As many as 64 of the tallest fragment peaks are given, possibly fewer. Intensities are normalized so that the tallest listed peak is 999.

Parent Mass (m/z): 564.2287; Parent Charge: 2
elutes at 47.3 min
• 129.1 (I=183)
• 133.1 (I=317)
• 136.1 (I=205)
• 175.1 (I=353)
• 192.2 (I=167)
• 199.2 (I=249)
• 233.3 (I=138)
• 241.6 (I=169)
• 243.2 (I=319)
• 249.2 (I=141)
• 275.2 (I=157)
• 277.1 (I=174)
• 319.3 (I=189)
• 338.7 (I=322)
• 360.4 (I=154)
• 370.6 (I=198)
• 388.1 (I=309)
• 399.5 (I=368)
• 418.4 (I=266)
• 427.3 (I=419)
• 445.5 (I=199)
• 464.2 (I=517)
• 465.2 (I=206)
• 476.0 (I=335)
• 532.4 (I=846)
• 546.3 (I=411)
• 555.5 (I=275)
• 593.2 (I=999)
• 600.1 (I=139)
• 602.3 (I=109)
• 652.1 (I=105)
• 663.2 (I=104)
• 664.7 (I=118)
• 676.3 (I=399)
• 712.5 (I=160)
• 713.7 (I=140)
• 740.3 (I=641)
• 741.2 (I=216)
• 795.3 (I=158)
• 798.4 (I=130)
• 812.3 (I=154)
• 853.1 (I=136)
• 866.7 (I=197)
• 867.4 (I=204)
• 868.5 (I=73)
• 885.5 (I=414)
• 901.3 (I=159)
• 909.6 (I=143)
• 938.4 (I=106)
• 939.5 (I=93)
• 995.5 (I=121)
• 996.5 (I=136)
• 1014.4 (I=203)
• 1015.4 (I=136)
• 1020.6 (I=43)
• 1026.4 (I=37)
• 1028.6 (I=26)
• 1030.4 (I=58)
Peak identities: 175.1 is y(1); 464.2 is y(3); 593.2 is y(4); 740.3 is y(5); 370.6 is y(5)++; 427.3 is y(6)++; 275.2 is b(2); 388.1 is b(3); 136.1 is immonium Y; 465.2 is y(3) 13C; 741.2 is y(5) 13C
ID: [Gln->pyro-Glu]-QYIM[Oxidation]EC[Carbamidomethyl]ER, confident, 99%
Molecular formula: C46H70N12O17S2; Calculated mass: 1126.4423 Da; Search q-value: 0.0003; Observed mass: 1126.443 Da

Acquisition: Source organism: Danio rerio. The study characterises extracellular vesicles (exosomes) in zebrafish using CD63-pHluorin as a marker. EVs from cultured zebrafish fibroblasts were profiled first. Then EVs from dissociated 3 dpf embryos expressing CD63-pHluorin in the yolk syncytial layer were enriched by GFP-trap and compared with a background pull-down from non-expressing control embryos. Sample conditions: material: extracellular vesicles. Enzymatic digestion was performed using trypsin. Acquisition details: instrument LTQ Orbitrap, fragmentation HCD. Fragment masses are of low resolution, good to about 0.5 m/z.